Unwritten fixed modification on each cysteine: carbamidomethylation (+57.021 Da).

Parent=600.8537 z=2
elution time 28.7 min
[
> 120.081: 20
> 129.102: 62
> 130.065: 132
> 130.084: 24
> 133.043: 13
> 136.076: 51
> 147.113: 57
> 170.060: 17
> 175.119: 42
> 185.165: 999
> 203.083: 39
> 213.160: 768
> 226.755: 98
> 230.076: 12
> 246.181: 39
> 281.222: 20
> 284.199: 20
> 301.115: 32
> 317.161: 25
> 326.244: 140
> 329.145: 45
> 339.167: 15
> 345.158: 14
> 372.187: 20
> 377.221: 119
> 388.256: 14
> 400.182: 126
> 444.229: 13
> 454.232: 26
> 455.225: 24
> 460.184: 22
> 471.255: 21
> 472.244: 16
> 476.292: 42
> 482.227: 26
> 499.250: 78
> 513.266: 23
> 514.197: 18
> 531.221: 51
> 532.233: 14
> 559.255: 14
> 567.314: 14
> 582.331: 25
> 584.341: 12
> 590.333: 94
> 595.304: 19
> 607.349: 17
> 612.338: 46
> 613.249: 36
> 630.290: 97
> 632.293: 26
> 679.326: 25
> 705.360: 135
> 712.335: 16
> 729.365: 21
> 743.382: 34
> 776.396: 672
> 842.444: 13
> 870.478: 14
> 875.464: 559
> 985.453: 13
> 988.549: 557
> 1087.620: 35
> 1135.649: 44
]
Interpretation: LVIVADNVMVK
Chance of being right: 99%
Other candidates: none found
Modified residues: none; Theoretical neutral mass: 1199.6948 Da; Backbone bonds with an ion: 10 of 10; Neutral mass: 1199.693 Da; Termini: one end was not made by the enzyme; Order not shown by the fragments: none
Explained peaks: 185.165 = a2 | 213.160 = b2 | 776.396 = y7 | 875.464 = y8 | 988.549 = y9 | 326.244 = b3 | 705.360 = y6 | 400.182 = internal VADN | 377.221 = y3 | 590.333 = y5 | 129.102 = y1-H2O | 147.113 = y1 | 329.145 = internal DNV | 476.292 = y4 | 246.181 = y2 | 1087.620 = y10 | 301.115 = internal ADN | 130.084 = y1-NH3 | 460.184 = internal DNVM | 284.199 = internal IVA | 345.158 = internal NVM | 444.229 = internal NVMV | 230.076 = internal DN

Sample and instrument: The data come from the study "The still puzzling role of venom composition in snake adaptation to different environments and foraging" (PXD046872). Conditions of this sample: material: venom (pooled per species); extract: in-solution tryptic digest (FASP); setting: wild-caught, Amazon rainforest. Digestion of the proteins employed trypsin. Data were collected on Orbitrap Exploris 480.